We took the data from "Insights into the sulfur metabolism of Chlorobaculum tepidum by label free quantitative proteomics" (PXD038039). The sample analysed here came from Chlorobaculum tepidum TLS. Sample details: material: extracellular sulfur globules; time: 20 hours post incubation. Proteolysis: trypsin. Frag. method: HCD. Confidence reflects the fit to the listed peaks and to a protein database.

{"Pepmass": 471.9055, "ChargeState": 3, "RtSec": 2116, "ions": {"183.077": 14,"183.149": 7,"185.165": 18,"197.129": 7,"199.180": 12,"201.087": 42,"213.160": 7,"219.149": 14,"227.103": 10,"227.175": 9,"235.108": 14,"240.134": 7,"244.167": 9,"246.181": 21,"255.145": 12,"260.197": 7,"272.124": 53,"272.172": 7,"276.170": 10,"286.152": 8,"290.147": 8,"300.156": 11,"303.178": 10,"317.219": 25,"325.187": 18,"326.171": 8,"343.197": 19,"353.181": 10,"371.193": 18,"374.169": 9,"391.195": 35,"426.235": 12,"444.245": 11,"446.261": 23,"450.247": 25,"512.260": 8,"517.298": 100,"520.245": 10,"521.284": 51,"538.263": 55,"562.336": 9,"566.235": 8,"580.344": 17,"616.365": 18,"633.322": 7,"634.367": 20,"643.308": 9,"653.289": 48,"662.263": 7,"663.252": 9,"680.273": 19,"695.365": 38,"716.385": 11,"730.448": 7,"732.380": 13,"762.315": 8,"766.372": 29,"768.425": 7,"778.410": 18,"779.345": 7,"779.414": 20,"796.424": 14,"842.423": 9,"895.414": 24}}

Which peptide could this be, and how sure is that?
KDFKELDFTDR
Confidence in the match: 99%

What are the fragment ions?
b2-NH3+ = 227.103 | y2+ = 290.147 | b3-NH3+ = 374.169 | b3+ = 391.195 | b8++ = 512.260 | y4-H2O+ = 520.245 | y4+ = 538.263 | y10++ = 643.308 | y5+ = 653.289 | y6+ = 766.372 | y7+ = 895.414

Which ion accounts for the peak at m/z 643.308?
The identity of the m/z 643.308 peak is y10++: the last 10 residues (DFKELDFTDR), charge 2+.

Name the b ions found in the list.
b3 and b8.

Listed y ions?
y2, y4, y5, y6, y7 and y10.

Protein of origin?
Chlorosome protein C (csmC, Q46367), residues 10 to 20.